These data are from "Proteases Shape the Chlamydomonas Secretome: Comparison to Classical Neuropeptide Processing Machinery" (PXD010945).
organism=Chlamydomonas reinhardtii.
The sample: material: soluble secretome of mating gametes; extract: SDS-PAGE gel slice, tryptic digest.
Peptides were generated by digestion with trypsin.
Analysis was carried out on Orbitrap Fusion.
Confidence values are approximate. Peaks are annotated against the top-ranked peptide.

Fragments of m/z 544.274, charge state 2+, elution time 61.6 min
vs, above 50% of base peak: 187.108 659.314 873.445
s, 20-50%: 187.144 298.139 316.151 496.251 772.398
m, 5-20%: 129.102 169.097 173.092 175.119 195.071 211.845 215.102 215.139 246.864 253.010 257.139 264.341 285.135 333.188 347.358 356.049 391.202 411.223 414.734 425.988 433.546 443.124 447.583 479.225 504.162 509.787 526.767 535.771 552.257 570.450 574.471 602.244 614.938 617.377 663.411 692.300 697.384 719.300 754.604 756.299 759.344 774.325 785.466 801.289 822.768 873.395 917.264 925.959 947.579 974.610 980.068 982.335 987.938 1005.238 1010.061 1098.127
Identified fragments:
* 175.12 = y_1
* 333.19 = y_3
* 496.25 = y_4
* 659.31 = y_5
* 772.40 = y_6
* 873.45 = y_7
* 215.10 = b_2
* 316.15 = b_3
* 479.23 = y_4-NH3
* 298.14 = b_3-H2O
* 411.22 = b_4-H2O
* 187.11 = a_2
* 187.14 = internal-TL-CO
* 215.14 = internal-TL
Best match: DVTLYYGTR (confidence 99%)
Chemical formula: C49H74N12O16; Theoretical neutral mass: 1086.5346 Da; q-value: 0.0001; Protein: FAD-binding FR-type domain-containing protein (CHLRE_01g000350v5, A0A2K3E4N1); Organism: Chlamydomonas reinhardtii; Measured neutral mass: 1086.533 Da; Order not shown by the fragments: D1-V2, G7-T8